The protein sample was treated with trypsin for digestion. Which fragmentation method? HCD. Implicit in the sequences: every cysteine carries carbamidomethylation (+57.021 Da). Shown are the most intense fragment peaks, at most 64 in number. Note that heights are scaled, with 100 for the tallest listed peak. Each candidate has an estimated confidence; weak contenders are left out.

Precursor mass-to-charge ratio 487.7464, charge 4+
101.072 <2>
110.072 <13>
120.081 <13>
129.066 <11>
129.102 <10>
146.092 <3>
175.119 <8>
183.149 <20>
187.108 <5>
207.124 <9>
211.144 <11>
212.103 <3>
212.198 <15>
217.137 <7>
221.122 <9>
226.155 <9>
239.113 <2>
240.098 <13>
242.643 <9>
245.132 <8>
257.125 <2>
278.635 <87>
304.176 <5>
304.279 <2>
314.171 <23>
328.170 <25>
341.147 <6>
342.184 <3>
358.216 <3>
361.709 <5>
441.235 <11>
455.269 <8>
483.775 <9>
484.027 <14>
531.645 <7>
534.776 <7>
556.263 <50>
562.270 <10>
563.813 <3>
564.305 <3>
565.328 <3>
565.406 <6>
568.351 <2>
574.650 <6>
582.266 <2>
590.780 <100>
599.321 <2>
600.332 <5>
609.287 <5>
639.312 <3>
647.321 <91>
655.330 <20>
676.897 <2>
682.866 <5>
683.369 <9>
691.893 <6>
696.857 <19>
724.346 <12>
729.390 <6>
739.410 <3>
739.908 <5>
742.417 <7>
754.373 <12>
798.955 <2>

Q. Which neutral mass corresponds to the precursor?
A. Multiplying (m/z − 1.00728) by 4 gives a neutral mass of 1946.956 Da.

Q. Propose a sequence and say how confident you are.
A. RFHDVLGNERPSAYMR, very high, 99%

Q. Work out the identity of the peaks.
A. [(590.780, "y10^2"), (647.321, "y11^2"), (278.635, "b4^2"), (556.263, "b4"), (328.170, "b5^2"), (655.330, "b5"), (696.857, "y12^2"), (120.081, "immonium F"), (110.072, "immonium H"), (724.346, "y6"), (754.373, "y13^2"), (441.235, "b3"), (562.270, "y9^2"), (221.122, "b3^2"), (175.119, "y1"), (609.287, "y5-18"), (304.176, "b2"), (582.266, "y10-17^2")]

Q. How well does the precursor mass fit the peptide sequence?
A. Referenced to the computed m/z of 487.7456, the error is +1.6 ppm.